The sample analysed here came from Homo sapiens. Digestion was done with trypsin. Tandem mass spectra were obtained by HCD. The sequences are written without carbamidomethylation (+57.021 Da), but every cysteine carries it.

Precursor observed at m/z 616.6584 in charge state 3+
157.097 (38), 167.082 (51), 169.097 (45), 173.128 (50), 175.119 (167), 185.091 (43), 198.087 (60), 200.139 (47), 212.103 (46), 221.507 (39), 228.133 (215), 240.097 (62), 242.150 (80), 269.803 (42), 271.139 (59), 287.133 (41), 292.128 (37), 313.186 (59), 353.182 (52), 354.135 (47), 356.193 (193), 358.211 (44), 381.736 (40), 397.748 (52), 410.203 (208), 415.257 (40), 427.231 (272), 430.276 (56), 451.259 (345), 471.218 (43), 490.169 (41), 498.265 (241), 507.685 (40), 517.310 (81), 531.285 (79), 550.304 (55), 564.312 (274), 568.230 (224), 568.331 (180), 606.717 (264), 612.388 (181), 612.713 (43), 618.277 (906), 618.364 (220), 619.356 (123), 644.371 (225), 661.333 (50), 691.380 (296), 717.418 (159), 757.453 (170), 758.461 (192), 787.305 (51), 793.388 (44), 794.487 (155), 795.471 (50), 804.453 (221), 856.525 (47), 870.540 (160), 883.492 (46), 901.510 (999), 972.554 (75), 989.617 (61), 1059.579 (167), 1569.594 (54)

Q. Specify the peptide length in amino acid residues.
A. It contains 19 residues.

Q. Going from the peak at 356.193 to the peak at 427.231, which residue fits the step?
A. Between the peaks lies a gap of 71.038, matching alanine (A), for which the residue mass is 71.037.

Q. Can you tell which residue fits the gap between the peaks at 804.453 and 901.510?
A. The step is 97.057; proline (P) has residue mass 97.053 and matches it.

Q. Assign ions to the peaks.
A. 157.10 internal-PS-CO, 167.08 internal-PS-H2O, 169.10 internal-AP, 175.12 y1, 185.09 internal-PS, 200.14 a2, 228.13 b2, 242.15 internal-LQ, 271.14 internal-QAA, 287.13 internal-GASA, 292.13 internal-AYG, 313.19 internal-LQA, 356.19 b3, 410.20 b4-NH3, 427.23 b4, 430.28 y4, 451.26 y9(2+), 498.27 b5, 517.31 y5, 618.36 y6, 661.33 b6, 717.42 y7, 804.45 y8, 883.49 y9-H2O, 901.51 y9, 972.55 y10, 1059.58 y11

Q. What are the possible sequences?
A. (carb)-ALQAAYGASAPSVTSAALR
How sure: 0.99

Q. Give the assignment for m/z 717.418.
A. The signal at m/z 717.418 corresponds to y7, namely the last 7 residues (VTSAALR), charge 1+.

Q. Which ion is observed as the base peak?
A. m/z 901.510 corresponds to y9, i.e. the last 9 residues (PSVTSAALR), charge 1+.

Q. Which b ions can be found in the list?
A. b2, b3, b4, b5 and b6.

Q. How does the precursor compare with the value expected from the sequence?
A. Theoretical m/z 616.6585; mass error -0.2 ppm.